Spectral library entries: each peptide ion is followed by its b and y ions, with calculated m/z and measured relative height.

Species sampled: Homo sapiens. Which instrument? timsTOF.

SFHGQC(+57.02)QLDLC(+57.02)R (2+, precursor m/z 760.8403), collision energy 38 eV
335.150 50 y2
372.167 90 b3
429.188 85 b4
448.234 100 y3
557.247 26 b5
563.261 35 y4
717.277 37 b6
845.336 42 b7
958.420 58 b8
964.434 50 y7
1092.492 50 y8
1149.514 89 y9

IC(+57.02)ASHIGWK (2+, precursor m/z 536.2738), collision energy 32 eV
274.122 53 b2
345.159 67 b3
390.214 53 y3
503.298 91 y4
569.250 69 b5
640.357 55 y5
682.334 100 b6
727.389 55 y6
798.426 85 y7
925.435 36 b8
958.456 64 y8

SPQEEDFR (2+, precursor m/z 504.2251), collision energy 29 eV
322.187 79 y2
437.214 44 y3
566.257 68 y4
695.299 100 y5
823.358 79 y6
920.411 48 y7

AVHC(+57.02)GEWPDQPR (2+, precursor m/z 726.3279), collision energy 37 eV
400.230 34 y3
468.202 35 b4
525.224 77 b5
612.310 74 y5
798.389 82 y6
840.346 85 b7
927.432 100 y7
984.453 50 y8
1144.484 30 y9
1281.543 46 y10

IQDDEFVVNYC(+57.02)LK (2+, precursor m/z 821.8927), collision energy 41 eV
242.150 100 b2
472.204 32 b4
583.291 80 y4
601.246 40 b5
697.334 32 y5
748.315 51 b6
796.402 74 y6
895.471 77 y7
1042.539 72 y8

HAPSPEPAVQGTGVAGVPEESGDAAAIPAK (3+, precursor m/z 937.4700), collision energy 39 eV
315.203 28 y3
393.188 17 b4
428.287 28 y4
536.265 23 b11^2
615.299 28 b13^2
619.283 16 b6
628.312 41 y13^2
664.833 38 b14^2
700.352 33 b15^2
728.863 100 b16^2
741.875 30 y16^2
756.425 16 y8
778.397 28 b17^2
787.373 37 b8
813.446 28 y9
886.442 24 b9
962.984 49 y21^2
1014.500 9 b10
1029.521 26 y11
1209.611 18 y26^2
1229.591 4 b13
1255.616 38 y13
1399.696 4 b15

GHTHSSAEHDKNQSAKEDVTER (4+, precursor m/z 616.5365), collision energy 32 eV
195.088 100 b2
405.209 81 y3
474.243 92 y8^2
504.278 53 y4
520.226 60 b5
748.347 82 y6
876.442 18 y7
947.479 31 y8
1015.972 100 y18^2

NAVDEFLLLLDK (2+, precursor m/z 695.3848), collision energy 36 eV
285.156 52 b3
375.224 54 y3
400.183 41 b4
488.308 58 y4
601.392 41 y5
714.476 100 y6
861.544 34 y7
990.587 56 y8
1105.614 36 y9

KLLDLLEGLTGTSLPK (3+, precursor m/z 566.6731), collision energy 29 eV
355.270 77 b3
357.250 88 y3
583.381 100 b5
602.351 20 y6
696.465 33 b6
703.398 13 y7
816.483 70 y8
825.508 72 b7
873.504 54 y9
882.529 93 b8

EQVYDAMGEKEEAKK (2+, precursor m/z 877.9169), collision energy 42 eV
258.108 63 b2
357.177 55 b3
475.287 90 y4
635.267 43 b5
706.304 100 b6
732.425 96 y6
918.489 21 y8
1120.567 72 y10
1235.594 11 y11

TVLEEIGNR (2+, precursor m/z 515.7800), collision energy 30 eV
459.267 85 y4
572.293 71 b5
588.310 75 y5
717.353 79 y6
830.437 100 y7

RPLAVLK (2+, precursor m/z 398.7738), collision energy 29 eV
359.265 100 y3
367.245 83 b3
438.282 100 b4
537.351 88 b5
650.435 91 b6

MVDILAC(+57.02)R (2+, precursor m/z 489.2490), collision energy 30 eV
335.150 22 y2
346.143 46 b3
406.187 32 y3
519.271 43 y4
632.355 48 y5
747.382 100 y6
846.450 25 y7

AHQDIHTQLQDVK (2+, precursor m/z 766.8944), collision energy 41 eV
337.162 99 b3
361.208 70 y3
452.189 72 b4
489.267 93 y4
565.273 84 b5
602.351 100 y5
702.332 61 b6
803.379 80 b7
831.457 12 y7
931.438 81 b8
968.516 59 y8
1081.600 45 y9
1172.581 12 b10
1196.627 97 y10
1287.608 62 b11
1324.686 88 y11